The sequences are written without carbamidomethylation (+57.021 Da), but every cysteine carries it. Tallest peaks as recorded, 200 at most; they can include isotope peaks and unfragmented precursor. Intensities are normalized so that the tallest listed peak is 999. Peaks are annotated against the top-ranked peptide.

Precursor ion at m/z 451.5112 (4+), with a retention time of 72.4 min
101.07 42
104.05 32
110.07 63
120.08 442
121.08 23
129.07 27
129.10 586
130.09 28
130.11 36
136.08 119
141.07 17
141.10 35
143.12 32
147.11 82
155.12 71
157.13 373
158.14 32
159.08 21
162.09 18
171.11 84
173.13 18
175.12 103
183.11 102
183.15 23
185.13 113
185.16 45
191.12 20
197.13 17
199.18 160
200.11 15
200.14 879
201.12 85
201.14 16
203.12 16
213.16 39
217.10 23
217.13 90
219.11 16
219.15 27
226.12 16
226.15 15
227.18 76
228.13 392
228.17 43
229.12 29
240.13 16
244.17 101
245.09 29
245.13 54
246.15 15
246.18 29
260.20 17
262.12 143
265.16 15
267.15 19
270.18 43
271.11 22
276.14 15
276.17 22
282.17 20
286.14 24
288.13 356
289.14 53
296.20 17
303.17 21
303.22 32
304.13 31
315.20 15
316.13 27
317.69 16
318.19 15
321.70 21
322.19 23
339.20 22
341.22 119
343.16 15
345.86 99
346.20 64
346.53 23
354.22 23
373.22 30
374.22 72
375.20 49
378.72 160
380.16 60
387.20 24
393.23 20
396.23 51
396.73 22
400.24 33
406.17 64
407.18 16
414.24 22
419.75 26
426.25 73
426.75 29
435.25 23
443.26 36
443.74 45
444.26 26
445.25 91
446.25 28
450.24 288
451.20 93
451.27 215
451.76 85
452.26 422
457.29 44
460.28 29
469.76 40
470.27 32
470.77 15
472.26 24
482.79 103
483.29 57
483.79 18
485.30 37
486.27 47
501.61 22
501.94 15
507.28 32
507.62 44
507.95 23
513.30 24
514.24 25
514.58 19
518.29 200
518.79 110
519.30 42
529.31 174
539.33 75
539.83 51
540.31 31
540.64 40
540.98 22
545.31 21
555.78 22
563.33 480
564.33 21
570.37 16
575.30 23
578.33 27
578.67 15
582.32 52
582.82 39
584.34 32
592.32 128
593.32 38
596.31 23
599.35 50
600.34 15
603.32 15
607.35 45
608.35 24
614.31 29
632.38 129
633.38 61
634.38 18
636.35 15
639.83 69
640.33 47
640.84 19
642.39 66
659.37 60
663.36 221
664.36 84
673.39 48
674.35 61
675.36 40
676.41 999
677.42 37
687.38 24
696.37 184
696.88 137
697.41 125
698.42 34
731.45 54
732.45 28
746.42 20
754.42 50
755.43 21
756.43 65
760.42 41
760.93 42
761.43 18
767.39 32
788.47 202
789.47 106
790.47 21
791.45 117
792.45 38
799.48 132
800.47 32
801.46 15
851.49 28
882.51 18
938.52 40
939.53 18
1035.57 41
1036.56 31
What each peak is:
101.07  imm Q
120.08  imm F
121.08  imm F isotope
157.13  a(2)
158.14  a(2) isotope
175.12  y(1)
185.13  b(2)
226.12  internal GAP
303.17  y(2)
345.86  y(9)+++
346.20  y(9)+++ isotope
346.53  y(9)+++ 2nd isotope
373.22  internal PFK
374.22  y(3)
396.23  y(7)++
396.73  y(7)++ isotope
414.24  internal KLDG
444.26  internal APFK
445.25  y(4)
446.25  y(4) isotope
469.76  y(8)++
470.27  y(8)++ isotope
470.77  y(8)++ 2nd isotope
507.28  y(14)+++
507.62  y(14)+++ isotope
507.95  y(14)+++ 2nd isotope
518.29  y(9)++
518.79  y(9)++ isotope
519.30  y(9)++ 2nd isotope
540.31  y(15)+++
540.64  y(15)+++ isotope
540.98  y(15)+++ 2nd isotope
575.30  y(5)-NH3
582.32  y(11)++
582.82  y(11)++ isotope
592.32  y(5)
593.32  y(5) isotope
639.83  y(12)++
640.33  y(12)++ isotope
640.84  y(12)++ 2nd isotope
663.36  y(6)
664.36  y(6) isotope
696.37  y(13)++
696.88  y(13)++ isotope
760.42  y(14)++
760.93  y(14)++ isotope
761.43  y(14)++ 2nd isotope
791.45  y(7)
792.45  y(7) isotope
938.52  y(8)
939.53  y(8) isotope
1035.57  y(9)
Peptide candidates:
1) ALVKLDGAPFKAFAAQR - 0.99
Monoisotopic mass: 1802.0203 Da | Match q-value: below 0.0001 | Observed mass: 1802.016 Da
Probably mixed in: IGVFGLAPK [z=2] - y(1) 147.11, b(2) 171.11, y(2) 244.17, b(3) 270.18, y(3) 315.20, y(6) 632.38, y(7) 731.45, y(8) 788.47

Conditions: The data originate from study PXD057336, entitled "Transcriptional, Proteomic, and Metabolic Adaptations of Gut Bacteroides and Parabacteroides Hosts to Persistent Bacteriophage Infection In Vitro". Digestion enzyme: trypsin. The instrument was Orbitrap Exploris 480, and the fragmentation method was HCD.